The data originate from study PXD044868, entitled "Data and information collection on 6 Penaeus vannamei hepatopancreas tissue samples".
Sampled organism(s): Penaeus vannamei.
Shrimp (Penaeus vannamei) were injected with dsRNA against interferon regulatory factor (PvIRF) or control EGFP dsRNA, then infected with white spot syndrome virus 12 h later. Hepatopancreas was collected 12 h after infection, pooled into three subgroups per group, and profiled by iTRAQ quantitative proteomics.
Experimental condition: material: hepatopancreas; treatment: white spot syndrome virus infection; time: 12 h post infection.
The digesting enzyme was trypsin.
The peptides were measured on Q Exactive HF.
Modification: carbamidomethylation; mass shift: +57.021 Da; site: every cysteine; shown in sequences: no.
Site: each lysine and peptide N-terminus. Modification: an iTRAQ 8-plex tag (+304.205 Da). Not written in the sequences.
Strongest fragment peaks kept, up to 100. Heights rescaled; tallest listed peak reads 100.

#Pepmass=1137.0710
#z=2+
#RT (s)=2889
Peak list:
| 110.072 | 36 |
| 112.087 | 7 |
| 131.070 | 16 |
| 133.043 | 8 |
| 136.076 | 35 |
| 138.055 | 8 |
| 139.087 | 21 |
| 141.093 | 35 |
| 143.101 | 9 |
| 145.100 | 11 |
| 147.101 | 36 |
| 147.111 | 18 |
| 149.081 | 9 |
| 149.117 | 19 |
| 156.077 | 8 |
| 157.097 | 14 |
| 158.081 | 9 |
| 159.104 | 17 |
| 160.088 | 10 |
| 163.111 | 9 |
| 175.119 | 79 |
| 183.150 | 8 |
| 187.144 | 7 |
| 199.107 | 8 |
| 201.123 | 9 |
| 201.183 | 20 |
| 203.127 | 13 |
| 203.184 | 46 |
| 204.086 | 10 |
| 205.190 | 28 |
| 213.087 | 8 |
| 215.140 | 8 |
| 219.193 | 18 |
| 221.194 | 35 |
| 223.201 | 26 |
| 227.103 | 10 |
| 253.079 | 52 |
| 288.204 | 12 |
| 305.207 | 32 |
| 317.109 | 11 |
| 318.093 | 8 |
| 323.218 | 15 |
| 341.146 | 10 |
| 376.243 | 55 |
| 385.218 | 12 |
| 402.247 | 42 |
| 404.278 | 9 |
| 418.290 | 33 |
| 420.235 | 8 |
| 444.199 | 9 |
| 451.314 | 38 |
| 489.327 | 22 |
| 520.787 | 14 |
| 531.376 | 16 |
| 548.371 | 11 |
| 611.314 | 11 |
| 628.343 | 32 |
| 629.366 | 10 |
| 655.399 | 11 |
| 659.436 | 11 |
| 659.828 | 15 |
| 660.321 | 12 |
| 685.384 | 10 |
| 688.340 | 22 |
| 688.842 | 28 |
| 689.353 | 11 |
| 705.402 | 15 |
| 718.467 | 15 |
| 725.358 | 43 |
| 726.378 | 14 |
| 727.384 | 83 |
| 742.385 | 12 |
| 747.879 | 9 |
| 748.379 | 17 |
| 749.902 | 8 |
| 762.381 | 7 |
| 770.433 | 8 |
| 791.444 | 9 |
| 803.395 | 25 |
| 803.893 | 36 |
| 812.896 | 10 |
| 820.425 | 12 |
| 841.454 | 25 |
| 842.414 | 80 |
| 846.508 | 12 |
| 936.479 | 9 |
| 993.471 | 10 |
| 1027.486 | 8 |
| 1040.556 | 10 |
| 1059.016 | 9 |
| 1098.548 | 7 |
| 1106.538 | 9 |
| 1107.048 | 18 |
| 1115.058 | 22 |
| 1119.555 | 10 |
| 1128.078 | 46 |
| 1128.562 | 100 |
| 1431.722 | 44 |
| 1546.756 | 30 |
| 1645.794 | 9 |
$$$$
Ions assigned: 112.087 = imm. R-NH3, 175.119 = y1, 288.204 = y2, 341.146 = internal NPE, 385.218 = y3-NH3, 402.247 = y3, 611.314 = y5-NH3, 628.343 = y5, 725.358 = y6-NH3, 727.384 = b4, 742.385 = y6, 841.454 = y7, 842.414 = b5, 1128.078 = precursor-H2O²⁺, 1128.562 = precursor-NH3²⁺, 1431.722 = y12, 1546.756 = y13, 1645.794 = b12
Best candidate: AITDDFINSEVNPENIR and a sodium ion in place of a proton (+21.982 Da), position not fixed by the fragments 0.90
From protein: glutamate carboxypeptidase II (C7M84_003149, A0A423TNU3)
Residues: 64-80